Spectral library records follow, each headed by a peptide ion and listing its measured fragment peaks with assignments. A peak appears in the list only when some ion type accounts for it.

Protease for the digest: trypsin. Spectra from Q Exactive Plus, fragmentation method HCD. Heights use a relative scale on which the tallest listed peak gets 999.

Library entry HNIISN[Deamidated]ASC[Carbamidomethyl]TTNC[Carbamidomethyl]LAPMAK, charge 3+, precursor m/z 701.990
147.112 = 252 y1+ / 157.132 = 56 LA-CO internal / 159.075 = 63 AS internal / 169.096 = 73 AP internal / 185.127 = 60 LA internal /
200.138 = 84 y2-H2O+ / 201.104 = 70 PM-CO internal / 201.122 = 108 y2-NH3+ / 218.149 = 290 y2+ / 228.133 = 97 NI internal /
229.098 = 80 PM internal / 248.068 = 53 SC[Carbamidomethyl] internal / 252.108 = 272 b2+ / 300.134 = 118 APM internal / 341.217 = 110 NII internal /
347.180 = 123 b3-H2O+ / 349.186 = 108 y3+ / 365.191 = 275 b3+ / 446.241 = 999 y4+ / 450.279 = 51 a4+ /
478.275 = 270 b4+ / 517.278 = 310 y5+ / 547.295 = 93 b5-H2O+ / 565.309 = 95 b5+ / 591.759 = 74 b11-H2O++ /
630.364 = 156 y6+ / 680.333 = 216 b6+ / 733.360 = 70 b7-H2O+ / 737.802 = 62 b13++ / 751.369 = 240 b7+ /
790.390 = 163 y7+ / 820.391 = 115 b8-H2O+ / 838.400 = 210 b8+ / 904.432 = 207 y8+ / 998.432 = 59 b9+ /
1005.478 = 134 y9+ / 1106.523 = 116 y10+
Match probability: 99%

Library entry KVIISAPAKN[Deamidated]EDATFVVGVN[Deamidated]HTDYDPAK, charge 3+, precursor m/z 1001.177
218.148 = 131 y2+ / 228.169 = 79 b2+ / 297.189 = 98 y3-H2O+ / 315.201 = 999 y3+ / 341.253 = 160 b3+ /
426.342 = 106 a4+ / 454.337 = 192 b4+ / 541.369 = 111 b5+ / 584.409 = 84 a6+ / 593.288 = 243 y5+ /
594.394 = 101 b6-H2O+ / 609.273 = 140 y11++ / 612.405 = 431 b6+ / 658.809 = 98 y12++ / 659.312 = 102 y12++ isotope /
708.325 = 170 y6+ / 711.382 = 142 b14-H2O++ / 720.386 = 107 b14++ / 784.918 = 169 b15-H2O++ / 793.921 = 186 b15++ /
809.354 = 244 y7+ / 843.455 = 139 b16++ / 843.955 = 181 b16++ isotope / 946.417 = 396 y8+ / 1061.446 = 590 y9+ /
1160.520 = 151 y10+ / 1199.532 = 146 y11-H2O+ / 1217.531 = 771 y11+ / 1299.587 = 84 y12-NH3+ / 1316.596 = 538 y12+ /
1335.638 = 92 b25-NH3++ / 1344.157 = 117 b25++ / 1415.677 = 196 y13+ / 1439.750 = 85 b14+ / 1685.899 = 102 b16+ /
1686.896 = 119 b16+ isotope / 1784.962 = 81 b17+
Match probability: 90%